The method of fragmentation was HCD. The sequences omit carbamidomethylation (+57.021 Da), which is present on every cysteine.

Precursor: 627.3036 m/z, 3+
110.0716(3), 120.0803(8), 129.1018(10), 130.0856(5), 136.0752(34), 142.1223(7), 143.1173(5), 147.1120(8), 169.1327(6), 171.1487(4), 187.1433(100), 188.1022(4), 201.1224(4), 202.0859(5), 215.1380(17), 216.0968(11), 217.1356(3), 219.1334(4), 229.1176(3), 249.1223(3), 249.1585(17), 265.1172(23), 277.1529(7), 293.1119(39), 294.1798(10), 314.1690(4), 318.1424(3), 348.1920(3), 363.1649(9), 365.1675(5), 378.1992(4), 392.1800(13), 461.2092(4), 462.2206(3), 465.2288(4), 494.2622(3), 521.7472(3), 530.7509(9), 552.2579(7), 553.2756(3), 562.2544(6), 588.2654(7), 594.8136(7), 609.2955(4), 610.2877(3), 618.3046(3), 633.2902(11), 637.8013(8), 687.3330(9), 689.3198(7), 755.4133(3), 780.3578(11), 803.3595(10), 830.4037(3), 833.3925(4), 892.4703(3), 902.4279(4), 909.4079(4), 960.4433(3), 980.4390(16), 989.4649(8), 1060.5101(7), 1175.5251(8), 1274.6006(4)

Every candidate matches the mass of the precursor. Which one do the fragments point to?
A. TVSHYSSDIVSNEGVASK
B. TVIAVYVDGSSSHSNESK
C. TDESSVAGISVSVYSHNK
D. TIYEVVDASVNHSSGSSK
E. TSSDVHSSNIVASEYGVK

Which one? D, TIYEVVDASVNHSSGSSK. Compare the matched b and y ions: 2 for A, 2 for B, 1 for C, 18 for D and 1 for E.

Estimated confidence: 99%
Ion assignments: 147.1120 [y1], 465.2288 [y5], 552.2579 [y6], 689.3198 [y7], 803.3595 [y8], 902.4279 [y9], 989.4649 [y10], 1060.5101 [y11], 530.7509 [y11^2], 1175.5251 [y12], 588.2654 [y12^2], 1274.6006 [y13], 637.8013 [y13^2], 687.3330 [y14^2], 833.3925 [y16^2], 215.1380 [b2], 378.1992 [b3], 780.3578 [b15^2], 129.1018 [y1-H2O], 130.0856 [y1-NH3], 521.7472 [y11-H2O^2], 187.1433 [a2], 201.1224 [int EV-CO], 229.1176 [int EV], 249.1585 [int IY-CO], 265.1172 [int YE-CO], 277.1529 [int IY], 293.1119 [int YE], 314.1690 [int VVD], 392.1800 [int YEV], 110.0716 [imm. H], 136.0752 [imm. Y]